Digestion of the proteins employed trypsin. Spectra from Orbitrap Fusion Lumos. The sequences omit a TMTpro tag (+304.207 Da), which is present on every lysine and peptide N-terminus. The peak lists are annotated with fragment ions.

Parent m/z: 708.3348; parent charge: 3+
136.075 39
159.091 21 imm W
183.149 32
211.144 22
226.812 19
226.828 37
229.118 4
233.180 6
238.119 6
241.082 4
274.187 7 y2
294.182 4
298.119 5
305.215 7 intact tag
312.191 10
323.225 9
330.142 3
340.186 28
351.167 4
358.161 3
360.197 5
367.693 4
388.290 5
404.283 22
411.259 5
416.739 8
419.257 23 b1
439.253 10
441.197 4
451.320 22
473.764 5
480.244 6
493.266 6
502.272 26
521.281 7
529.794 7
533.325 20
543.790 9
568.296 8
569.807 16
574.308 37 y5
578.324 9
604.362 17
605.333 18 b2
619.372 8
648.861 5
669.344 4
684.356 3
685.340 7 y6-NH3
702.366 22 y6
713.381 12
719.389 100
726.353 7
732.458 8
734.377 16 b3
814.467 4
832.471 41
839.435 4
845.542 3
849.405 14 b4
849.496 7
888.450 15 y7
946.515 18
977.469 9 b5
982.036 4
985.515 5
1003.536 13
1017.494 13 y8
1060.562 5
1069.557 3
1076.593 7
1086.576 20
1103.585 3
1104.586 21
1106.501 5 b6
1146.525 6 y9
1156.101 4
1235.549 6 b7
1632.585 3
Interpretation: NWEDQEEWQGGWVR
Reliability: 99%
Monoisotopic mass: 2121.9829 Da
Error: -0.2 ppm
Explained intensity: 23%
Bond coverage: 10 of 13
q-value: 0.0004
Observed mass: 2121.983 Da
Residues whose order the peaks leave open: G10-W12, V13-R14